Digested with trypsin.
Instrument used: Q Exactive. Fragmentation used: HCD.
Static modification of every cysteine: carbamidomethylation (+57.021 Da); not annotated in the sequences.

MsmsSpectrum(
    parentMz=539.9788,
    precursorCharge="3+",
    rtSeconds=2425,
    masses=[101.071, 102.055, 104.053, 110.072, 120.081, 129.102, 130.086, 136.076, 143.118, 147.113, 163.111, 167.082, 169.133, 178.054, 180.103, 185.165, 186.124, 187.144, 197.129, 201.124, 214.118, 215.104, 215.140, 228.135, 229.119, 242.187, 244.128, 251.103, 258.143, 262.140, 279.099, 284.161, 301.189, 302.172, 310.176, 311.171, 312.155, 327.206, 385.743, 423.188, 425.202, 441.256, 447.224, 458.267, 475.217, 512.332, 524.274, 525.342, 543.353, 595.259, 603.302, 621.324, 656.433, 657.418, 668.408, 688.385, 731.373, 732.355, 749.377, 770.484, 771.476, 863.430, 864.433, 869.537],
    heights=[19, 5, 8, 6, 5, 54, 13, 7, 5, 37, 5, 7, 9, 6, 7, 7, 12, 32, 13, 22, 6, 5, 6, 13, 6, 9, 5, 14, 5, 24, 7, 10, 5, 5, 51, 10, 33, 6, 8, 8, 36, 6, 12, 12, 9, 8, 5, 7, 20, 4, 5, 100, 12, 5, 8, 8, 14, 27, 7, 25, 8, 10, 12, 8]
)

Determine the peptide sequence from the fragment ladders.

The precursor, m/z 539.9788 with charge state 3+, has neutral mass 1616.915 Da.

y series | from C-terminus | start H2O + H+ (19.018):
y1 147.113: +128.095 = K
y2 310.176: +163.063 = Y
y3 425.202: +115.026 = D
y4 524.274: +99.072 = V
y5 621.324: +97.050 = P
y6 749.377: +128.053 = Q
Going from the last y ion to the whole peptide (MH+): 868.54 = a gap of unknown composition

b-ion ladder, read starting at the N-terminus, from a single proton (1.007):
b2 242.187: +241.180 = maybe K + L/I; order not shown
b? 543.353: +301.166 = a gap of unknown composition
b? 656.433: +113.080 = L/I
b? 770.484: +114.051 = N
b? 869.537: +99.053 = V

These steps get as far as [241.180][301.166]LNVQPVDYK, leaving the gaps open. Read L as L or I.

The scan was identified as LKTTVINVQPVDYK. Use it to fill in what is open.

- LK: calculated 241.179, observed 241.180
- TTV: calculated 301.164, observed 301.166
Peptide mass: 1616.914 Da (calculated).

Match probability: 99%
Explained peaks:
621.324	y5
129.102	y1-18
310.176	y2
147.113	y1
425.202	y3
312.155	internal-PVD
732.355	y6-17
770.484	b7
201.124	internal-TV
543.353	b5
101.071	Q immonium
731.373	y6-18
251.103	internal-DY-28
130.086	y1-17
197.129	internal-PV
228.135	internal-IN
186.124	internal-NV-28
656.433	b6
284.161	internal-TTV-18
311.171	y5(2+)
475.217	internal-PVDY
242.187	b2
169.133	internal-PV-28
385.743	b7(2+)
869.537	b8
749.377	y6
136.076	Y immonium
279.099	internal-DY
525.342	b5-18
327.206	internal-VIN
214.118	internal-NV
215.104	internal-VD
302.172	internal-TTV
524.274	y4
603.302	y5-18